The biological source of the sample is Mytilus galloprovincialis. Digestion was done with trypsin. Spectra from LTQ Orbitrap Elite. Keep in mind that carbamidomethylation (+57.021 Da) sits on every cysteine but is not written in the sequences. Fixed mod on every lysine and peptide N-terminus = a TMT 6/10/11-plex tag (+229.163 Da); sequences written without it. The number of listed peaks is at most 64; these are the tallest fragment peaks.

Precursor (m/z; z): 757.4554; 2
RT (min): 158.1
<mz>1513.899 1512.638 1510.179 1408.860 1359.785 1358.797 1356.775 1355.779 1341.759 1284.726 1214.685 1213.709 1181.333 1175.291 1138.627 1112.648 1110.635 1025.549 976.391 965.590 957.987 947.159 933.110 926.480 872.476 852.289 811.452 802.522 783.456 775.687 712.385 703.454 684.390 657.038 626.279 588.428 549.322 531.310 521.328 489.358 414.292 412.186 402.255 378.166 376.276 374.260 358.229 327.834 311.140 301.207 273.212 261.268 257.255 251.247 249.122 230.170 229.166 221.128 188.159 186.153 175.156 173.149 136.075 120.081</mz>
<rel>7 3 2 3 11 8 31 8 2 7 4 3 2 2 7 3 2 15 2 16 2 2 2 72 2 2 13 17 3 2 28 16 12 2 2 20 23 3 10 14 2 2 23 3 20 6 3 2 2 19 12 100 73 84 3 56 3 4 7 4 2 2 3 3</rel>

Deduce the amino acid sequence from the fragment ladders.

Precursor record: m/z 757.4554 | charge 2+ | neutral mass 1512.896 Da.

y series, C-terminal end first, starting from the mass of water plus a proton (19.018):
y1 376.276: +357.258 = K(+229.16)
y2 489.358: +113.082 = L/I
y3 588.428: +99.070 = V
y4 703.454: +115.026 = D
y5 802.522: +99.068 = V
y6 965.590: +163.068 = Y
y7 1112.648: +147.058 = F
y8 1213.709: +101.061 = T
From: last y ion; to: whole peptide (MH+); difference: 300.19 = A with the terminal +229.16

Reading the b ions from the N-terminus, with a proton (1.007) as the start:
b1 301.207: +300.200 = A with the terminal +229.16
b2 402.255: +101.048 = T
b3 549.322: +147.067 = F
b4 712.385: +163.063 = Y
b5 811.452: +99.067 = V
b6 926.480: +115.028 = D
b7 1025.549: +99.069 = V
b8 1138.627: +113.078 = L/I
The last b ion falls 357.27 short of MH+ minus water, which corresponds to K(+229.16)

Match = ATFYVDVLK, mass (calc.) = 1512.896 Da. The ladders do not distinguish L from I.

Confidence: 99%
Ion assignments:
ion	m/z
y1	376.276
y2	489.358
y3	588.428
y4	703.454
y5	802.522
y6	965.590
y7	1112.648
y8	1213.709
b1	301.207
b2	402.255
b3	549.322
b4	712.385
b5	811.452
b6	926.480
b7	1025.549
b8	1138.627
b3-H2O	531.310
a1	273.212
a2	374.260
a3	521.328
a4	684.390
a5	783.456
a8	1110.635
prec	1513.899
int(TF-CO)	221.128
int(TF)	249.122
int(FY)	311.140
int(YVD)	378.166
int(TFY)	412.186
Imm-F	120.081
Imm-Y	136.075
whole tag	230.170